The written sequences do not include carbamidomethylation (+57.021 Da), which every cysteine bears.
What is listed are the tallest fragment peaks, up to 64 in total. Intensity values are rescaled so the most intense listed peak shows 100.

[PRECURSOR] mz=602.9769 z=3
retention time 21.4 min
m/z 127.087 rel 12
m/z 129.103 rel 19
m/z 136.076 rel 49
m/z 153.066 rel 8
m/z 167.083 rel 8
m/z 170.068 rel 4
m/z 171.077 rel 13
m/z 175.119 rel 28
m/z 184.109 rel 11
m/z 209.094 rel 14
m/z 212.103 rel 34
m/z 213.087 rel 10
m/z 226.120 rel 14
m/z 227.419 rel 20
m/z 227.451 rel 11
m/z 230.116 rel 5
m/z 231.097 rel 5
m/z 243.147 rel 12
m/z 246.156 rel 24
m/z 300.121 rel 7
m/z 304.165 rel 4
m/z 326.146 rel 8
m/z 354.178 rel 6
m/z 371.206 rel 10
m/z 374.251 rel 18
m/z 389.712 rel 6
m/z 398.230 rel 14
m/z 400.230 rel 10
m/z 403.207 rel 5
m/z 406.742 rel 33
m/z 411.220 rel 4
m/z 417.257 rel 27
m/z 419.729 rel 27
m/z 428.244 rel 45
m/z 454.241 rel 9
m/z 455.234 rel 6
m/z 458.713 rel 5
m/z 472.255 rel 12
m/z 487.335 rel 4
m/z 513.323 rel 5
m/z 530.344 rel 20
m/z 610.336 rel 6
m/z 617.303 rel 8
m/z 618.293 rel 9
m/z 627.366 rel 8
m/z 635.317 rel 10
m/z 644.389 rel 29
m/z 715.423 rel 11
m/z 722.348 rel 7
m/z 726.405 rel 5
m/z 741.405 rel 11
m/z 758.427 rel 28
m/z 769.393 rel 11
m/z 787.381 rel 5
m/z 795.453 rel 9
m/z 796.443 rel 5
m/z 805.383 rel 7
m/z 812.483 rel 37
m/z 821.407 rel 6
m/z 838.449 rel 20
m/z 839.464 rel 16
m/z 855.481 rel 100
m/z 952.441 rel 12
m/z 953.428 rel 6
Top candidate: NKQTYSTEPNNLK[+43.0058]AR
Reliability: 90%
Next best: none
PTMs: carbamylation on K13
Chemical formula: C75H123N25O27
Calculated mass: 1805.9020 Da
Precursor error: +3.8 ppm
Bonds covered: 12 of 14
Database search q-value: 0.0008
Organism: Homo sapiens
Neutral mass: 1805.909 Da
Residues whose order the peaks leave open: N1-K2, T7-E8
Annotated peaks:
- 175.119: y1 +R
- 246.156: y2 +A
- 417.257: y3 +K[+43.0058]
- 530.344: y4 +L
- 644.389: y5 +N
- 758.427: y6 +N
- 855.481: y7 +P
- 428.244: y7^2
- 243.147: b2 +NK
- 371.206: b3 +Q
- 472.255: b4 +T
- 635.317: b5 +Y
- 722.348: b6 +S
- 952.441: b8 +TE
- 400.230: y3-NH3
- 513.323: y4-NH3
- 627.366: y5-NH3
- 741.405: y6-NH3
- 838.449: y7-NH3
- 419.729: y7-NH3^2
- 226.120: b2-NH3
- 354.178: b3-NH3
- 454.241: b4-H2O
- 617.303: b5-H2O
- 618.293: b5-NH3
- 805.383: b7-H2O
- 184.109: int PN-CO
- 212.103: int PN
- 213.087: int TE-H2O
- 230.116: int QT
- 231.097: int TE
- 326.146: int PNN
- 610.336: int PNNLK[+43.0058]
- 136.076: immonium Y

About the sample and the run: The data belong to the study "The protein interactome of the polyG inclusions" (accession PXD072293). The sample material stems from Homo sapiens. Sample conditions: strain: HEK293T; material: cells; genotype: nuclear polyG-EGFP overexpression; treatment: transfection with polyG-EGFP plasmid; time: 48 hours post transfection; extract: purified sarcosyl-insoluble inclusion fraction. Proteins were proteolysed with trypsin. Recorded with HCD fragmentation (instrument: timsTOF Pro).